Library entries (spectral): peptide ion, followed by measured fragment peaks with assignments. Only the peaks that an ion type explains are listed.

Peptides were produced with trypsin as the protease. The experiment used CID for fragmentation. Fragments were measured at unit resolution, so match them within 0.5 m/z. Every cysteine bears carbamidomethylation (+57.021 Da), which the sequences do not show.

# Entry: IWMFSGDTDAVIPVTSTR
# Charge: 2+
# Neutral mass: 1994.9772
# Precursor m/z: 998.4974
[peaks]
464.10[38] "y(4)"
660.12[1000] "y(6)"
661.13[372] "y(6) iso1"
773.24[291] "y(7)"
774.25[180] "y(7) iso1"
872.17[57] "y(8)"
943.15[49] "y(9)"
944.30[24] "y(9) iso1"
1053.11[22] "b(9)"
1141.32[25] "y(11)-H2O"
1159.36[25] "y(11)"
1205.20[57] "b(11)-H2O"
1206.35[31] "b(11)-H2O iso1"
1223.21[172] "b(11)"
1224.19[119] "b(11) iso1"
1318.31[73] "b(12)-H2O"
1319.26[62] "b(12)-H2O iso1"
1336.24[280] "b(12)"
1418.37[38] "y(14)"
1419.46[27] "y(14) iso1"
P(correct): 0.98

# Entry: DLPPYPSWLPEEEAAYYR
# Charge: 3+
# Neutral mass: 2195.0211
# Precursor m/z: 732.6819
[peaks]
338.01[99] "y(2)"
501.03[313] "y(3)"
502.02[106] "y(3) iso1"
535.13[84] "b(9)²⁺"
564.33[1000] "y(9)²⁺"
572.11[215] "y(4)"
586.10[158] "b(5)"
586.98[75] "b(5) iso1"
620.78[388] "y(10)²⁺"
643.10[97] "y(5)"
754.13[101] "y(6)-H2O"
757.28[62] "y(12)²⁺"
772.10[83] "y(6)"
777.29[124] "b(13)²⁺"
806.16[469] "y(13)²⁺"
812.74[240] "b(14)²⁺"
848.19[275] "b(15)²⁺"
929.86[126] "b(16)²⁺"
935.83[100] "y(15)²⁺"
956.15[221] "b(8)"
957.23[78] "b(8) iso1"
984.32[625] "y(16)²⁺"
1069.22[219] "b(9)"
1070.26[184] "b(9) iso1"
1127.15[141] "y(9)"
1128.18[115] "y(9) iso1"
P(correct): 0.99

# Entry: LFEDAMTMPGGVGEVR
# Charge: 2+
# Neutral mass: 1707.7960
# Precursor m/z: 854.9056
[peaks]
460.09[68] "y(4)"
461.16[18] "y(4) iso1"
505.07[21] "b(4)"
576.07[29] "b(5)"
577.08[13] "b(5) iso1"
616.10[26] "y(6)"
673.14[25] "y(7)"
707.05[78] "b(6)"
708.03[37] "b(6) iso1"
770.19[1000] "y(8)"
771.12[509] "y(8) iso1"
790.10[85] "b(7)-H2O"
798.15[34] "y(15)²⁺"
808.07[91] "b(7)"
809.03[51] "b(7) iso1"
845.99[84] "parent-H2O²⁺"
901.19[177] "y(9)"
902.11[108] "y(9) iso1"
921.07[199] "b(8)-H2O"
922.05[118] "b(8)-H2O iso1"
939.07[302] "b(8)"
940.08[174] "b(8) iso1"
1002.21[172] "y(10)"
1003.19[119] "y(10) iso1"
P(correct): 0.99

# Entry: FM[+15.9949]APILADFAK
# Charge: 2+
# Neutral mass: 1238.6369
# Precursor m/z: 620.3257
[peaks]
294.98[521] "b(2)"
347.97[82] "b(3)-H2O or y(3)-NH3"
365.14[86] "y(3)"
366.00[463] "b(3)"
367.04[86] "b(3) iso1"
480.01[105] "y(4)"
481.07[43] "y(4) iso1"
546.77[104] "y(10)²⁺"
551.07[116] "y(5)"
552.09[37] "y(5) iso1"
576.04[66] "b(5)"
577.05[29] "b(5) iso1"
664.15[114] "y(6)"
665.15[47] "y(6) iso1"
688.98[171] "b(6)"
690.17[22] "b(6) iso1"
777.16[29] "y(7)"
874.23[1000] "y(8)"
945.25[995] "y(9)"
946.25[616] "y(9) iso1"
P(correct): 0.99

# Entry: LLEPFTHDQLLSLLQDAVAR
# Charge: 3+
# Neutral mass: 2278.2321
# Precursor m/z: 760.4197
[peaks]
246.07[117] "y(2)"
416.04[172] "y(4)"
486.73[105] "y(9)²⁺"
531.10[355] "y(5)"
532.11[130] "y(5) iso1"
543.21[98] "y(10)²⁺"
654.26[566] "b(11)²⁺"
659.07[770] "y(6)"
697.77[534] "b(12)²⁺"
772.17[538] "y(7)"
810.87[1000] "b(14)²⁺"
874.88[535] "b(15)²⁺"
885.25[106] "y(8)"
932.23[278] "b(16)²⁺"
967.92[508] "b(17)²⁺"
972.51[180] "y(9)"
1017.36[746] "b(18)²⁺"
1053.08[421] "b(19)²⁺"
P(correct): 0.99